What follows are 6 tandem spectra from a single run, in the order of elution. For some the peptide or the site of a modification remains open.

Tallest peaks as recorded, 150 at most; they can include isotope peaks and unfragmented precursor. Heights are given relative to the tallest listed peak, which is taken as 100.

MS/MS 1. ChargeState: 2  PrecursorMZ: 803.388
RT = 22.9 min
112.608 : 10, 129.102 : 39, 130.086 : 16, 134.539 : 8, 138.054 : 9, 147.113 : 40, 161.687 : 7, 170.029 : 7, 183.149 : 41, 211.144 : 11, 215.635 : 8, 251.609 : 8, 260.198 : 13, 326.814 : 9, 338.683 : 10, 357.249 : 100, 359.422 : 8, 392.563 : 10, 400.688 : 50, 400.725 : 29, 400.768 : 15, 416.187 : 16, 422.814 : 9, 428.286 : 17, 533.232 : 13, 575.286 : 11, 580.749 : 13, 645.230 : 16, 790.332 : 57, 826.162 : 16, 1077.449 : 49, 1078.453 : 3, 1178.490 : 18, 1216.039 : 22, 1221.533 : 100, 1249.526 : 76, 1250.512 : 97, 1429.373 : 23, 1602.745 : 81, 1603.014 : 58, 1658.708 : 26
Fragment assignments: 147.113 y1, 260.198 y2, 357.249 y3, 428.286 y4, 416.187 b4, 790.332 b8, 1077.449 b11, 1178.490 b12, 1249.526 b13, 129.102 y1-H2O, 130.086 y1-NH3, 580.749 b12-H2O²⁺, 1221.533 a13, 1078.453 b11 iso1
Hits: {"RGSDTTGDGTETAPLK": 0.90}
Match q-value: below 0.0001

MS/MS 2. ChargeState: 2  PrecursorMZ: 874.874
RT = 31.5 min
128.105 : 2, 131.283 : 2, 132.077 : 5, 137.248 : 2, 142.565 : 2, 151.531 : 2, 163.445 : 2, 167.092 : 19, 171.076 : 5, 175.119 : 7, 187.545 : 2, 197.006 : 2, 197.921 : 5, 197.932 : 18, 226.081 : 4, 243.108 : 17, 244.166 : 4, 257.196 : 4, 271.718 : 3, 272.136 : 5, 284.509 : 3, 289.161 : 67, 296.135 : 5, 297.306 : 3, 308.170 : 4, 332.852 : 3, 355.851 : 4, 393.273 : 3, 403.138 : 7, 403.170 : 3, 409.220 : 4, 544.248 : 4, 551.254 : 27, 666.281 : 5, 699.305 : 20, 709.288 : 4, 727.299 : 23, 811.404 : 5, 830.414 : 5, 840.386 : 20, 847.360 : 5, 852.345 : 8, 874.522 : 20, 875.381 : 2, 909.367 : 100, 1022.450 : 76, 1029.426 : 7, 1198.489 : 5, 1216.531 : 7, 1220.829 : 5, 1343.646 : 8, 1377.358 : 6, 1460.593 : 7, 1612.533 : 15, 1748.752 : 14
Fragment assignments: 175.119 y1, 289.161 y2, 1216.531 y10, 1460.593 b13, 272.136 y2-NH3, 1198.489 y10-H2O, 1748.752 prec
Hits: {"VMNSTM[Oxidation]SKM[Oxidation]EMSANR": 0.25, "VMNSTM[Oxidation]SKMEM[Oxidation]SANR": 0.20, "VMNSTMSKM[Oxidation]EM[Oxidation]SANR": 0.10}
Positional isomers that this scan does not fully resolve.

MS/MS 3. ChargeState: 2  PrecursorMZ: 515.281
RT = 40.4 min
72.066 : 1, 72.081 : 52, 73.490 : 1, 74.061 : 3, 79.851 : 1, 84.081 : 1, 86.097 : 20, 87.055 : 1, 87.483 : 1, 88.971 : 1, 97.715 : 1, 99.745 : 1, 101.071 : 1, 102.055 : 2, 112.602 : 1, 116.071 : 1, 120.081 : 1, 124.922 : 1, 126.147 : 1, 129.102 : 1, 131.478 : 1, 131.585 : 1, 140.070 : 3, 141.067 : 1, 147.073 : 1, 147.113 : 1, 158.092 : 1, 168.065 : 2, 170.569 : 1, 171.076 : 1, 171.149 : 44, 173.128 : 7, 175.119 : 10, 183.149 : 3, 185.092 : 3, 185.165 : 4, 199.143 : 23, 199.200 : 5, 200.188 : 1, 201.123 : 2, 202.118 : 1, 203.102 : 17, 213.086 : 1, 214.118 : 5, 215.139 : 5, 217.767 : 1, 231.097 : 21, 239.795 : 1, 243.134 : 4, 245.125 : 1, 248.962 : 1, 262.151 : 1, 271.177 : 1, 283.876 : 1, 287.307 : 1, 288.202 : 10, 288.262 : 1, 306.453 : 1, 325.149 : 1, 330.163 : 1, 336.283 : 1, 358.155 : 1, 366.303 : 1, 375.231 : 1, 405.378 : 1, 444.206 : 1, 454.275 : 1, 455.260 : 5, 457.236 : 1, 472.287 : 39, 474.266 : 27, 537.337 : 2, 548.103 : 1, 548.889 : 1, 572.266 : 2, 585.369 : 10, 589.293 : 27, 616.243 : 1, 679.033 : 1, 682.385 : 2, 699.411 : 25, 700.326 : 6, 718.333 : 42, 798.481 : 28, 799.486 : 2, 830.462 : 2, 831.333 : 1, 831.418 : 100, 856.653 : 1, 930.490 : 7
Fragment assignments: 175.119 y1, 288.202 y2, 474.266 y4, 589.293 y5, 718.333 y6, 831.418 y7, 930.490 y8, 199.143 b2, 158.092 y1-NH3, 271.177 y2-NH3, 457.236 y4-NH3, 572.266 y5-NH3, 700.326 y6-H2O, 171.149 a2, 215.139 int LE-CO, 243.134 int LE, 72.081 immonium V, 86.097 immonium L/I, 102.055 immonium E
Hits: {"VVLEDGELR": 0.99}
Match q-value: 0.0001
Likely co-fragmented peptide: TEVNIPISR/2 at m/z 514.79, with 231.097 b2, 262.151 y2, 330.163 b3, 375.231 y3, 444.206 b4, 472.287 y4, 585.369 y5, 699.411 y6, 798.481 y7

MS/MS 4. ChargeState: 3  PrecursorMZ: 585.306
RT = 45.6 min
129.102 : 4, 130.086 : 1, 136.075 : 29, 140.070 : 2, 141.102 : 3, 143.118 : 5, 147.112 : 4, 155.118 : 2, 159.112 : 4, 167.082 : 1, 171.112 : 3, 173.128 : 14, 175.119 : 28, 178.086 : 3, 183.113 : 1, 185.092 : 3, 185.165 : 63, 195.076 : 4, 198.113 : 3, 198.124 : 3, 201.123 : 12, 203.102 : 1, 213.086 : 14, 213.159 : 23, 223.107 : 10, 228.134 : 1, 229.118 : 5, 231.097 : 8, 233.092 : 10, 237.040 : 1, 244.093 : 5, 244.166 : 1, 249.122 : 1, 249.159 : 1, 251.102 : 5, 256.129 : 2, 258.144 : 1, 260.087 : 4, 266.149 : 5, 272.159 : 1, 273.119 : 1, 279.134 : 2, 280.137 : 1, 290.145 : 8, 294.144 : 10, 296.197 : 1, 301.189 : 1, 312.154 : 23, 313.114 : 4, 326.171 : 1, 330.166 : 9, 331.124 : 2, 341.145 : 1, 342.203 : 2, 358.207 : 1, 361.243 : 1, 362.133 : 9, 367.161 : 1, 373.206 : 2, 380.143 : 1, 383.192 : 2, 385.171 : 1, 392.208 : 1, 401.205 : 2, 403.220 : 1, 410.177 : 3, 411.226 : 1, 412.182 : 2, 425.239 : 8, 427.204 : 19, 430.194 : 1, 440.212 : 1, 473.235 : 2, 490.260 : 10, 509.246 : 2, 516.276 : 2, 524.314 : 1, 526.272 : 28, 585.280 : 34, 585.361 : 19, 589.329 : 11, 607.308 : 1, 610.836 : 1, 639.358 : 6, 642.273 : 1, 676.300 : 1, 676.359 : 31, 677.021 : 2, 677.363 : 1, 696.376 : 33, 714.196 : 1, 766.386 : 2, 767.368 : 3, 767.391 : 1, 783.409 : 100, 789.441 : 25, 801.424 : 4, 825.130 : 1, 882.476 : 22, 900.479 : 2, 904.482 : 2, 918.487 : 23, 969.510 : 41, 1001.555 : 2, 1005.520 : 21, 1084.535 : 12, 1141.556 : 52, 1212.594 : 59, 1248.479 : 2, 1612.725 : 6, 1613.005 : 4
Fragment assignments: 175.119 y1, 290.145 y2, 427.204 y3, 526.272 y4, 639.358 y5, 696.376 y6, 783.409 y7, 392.208 y7²⁺, 882.476 y8, 969.510 y9, 1084.535 y10, 1141.556 y11, 1212.594 y12, 213.159 b2, 342.203 b3, 273.119 y2-NH3, 410.177 y3-NH3, 509.246 y4-NH3, 766.386 y7-NH3, 425.239 b4-H2O, 185.165 a2, 143.118 int VA-CO, 171.112 int VA, 173.128 int TV-CO, 183.113 int TV-H2O, 201.123 int TV, 203.102 int ET-CO, 213.086 int ET-H2O, 228.134 int VAG, 229.118 int VE, 231.097 int ET, 244.093 int AGD, 258.144 int SGI, 260.087 int GDS, 272.159 int TVA, 312.154 int VET-H2O, 330.166 int VET, 331.124 int AGDS, 401.205 int ETVA, 767.391 y7-NH3 iso1
Hits: {"LVETVAGDSVSGIVHDR": 0.99}
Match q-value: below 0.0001

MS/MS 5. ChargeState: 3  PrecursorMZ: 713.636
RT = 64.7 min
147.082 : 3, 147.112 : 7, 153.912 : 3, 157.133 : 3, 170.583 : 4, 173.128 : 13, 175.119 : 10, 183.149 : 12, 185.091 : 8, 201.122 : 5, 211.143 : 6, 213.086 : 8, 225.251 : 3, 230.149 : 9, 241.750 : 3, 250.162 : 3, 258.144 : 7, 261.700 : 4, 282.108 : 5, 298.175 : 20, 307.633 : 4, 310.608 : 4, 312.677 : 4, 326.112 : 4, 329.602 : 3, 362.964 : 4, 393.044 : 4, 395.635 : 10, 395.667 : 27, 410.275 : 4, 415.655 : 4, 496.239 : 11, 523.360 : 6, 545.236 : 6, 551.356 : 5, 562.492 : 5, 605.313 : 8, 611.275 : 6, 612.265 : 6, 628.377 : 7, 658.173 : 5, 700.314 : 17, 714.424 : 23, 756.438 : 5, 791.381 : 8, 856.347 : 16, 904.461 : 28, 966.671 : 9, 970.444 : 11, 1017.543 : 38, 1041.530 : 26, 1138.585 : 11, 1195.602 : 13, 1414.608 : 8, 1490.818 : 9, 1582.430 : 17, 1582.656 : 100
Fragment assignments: 147.112 y1, 496.239 y4, 856.347 y7, 545.236 b5
Hits: {"NPFDAPDSPDNLNMDSFDK": 0.90}
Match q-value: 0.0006

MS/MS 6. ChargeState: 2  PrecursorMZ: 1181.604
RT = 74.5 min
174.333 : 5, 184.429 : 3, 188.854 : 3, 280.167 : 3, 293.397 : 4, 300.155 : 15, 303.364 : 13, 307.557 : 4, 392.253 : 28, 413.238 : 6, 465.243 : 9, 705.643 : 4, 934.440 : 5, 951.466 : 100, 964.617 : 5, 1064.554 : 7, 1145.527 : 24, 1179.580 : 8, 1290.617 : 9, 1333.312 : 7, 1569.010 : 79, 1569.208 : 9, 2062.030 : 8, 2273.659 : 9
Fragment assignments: 465.243 y4, 951.466 y8, 1064.554 y9, 1179.580 y10, 300.155 b3, 413.238 b4, 934.440 y8-NH3, 1290.617 y11-NH3
Hits: {"LGELLNNSTLQDIPNFQGFNK": 0.90}
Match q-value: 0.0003

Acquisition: Organism: Schistosoma mansoni. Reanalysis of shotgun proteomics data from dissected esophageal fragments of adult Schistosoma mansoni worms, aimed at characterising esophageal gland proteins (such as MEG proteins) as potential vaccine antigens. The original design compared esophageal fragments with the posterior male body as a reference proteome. The sample: material: esophageal fragment of adult worm; time: adult, 45 days after mouse infection. The protease here was trypsin. The data come from Q Exactive HF.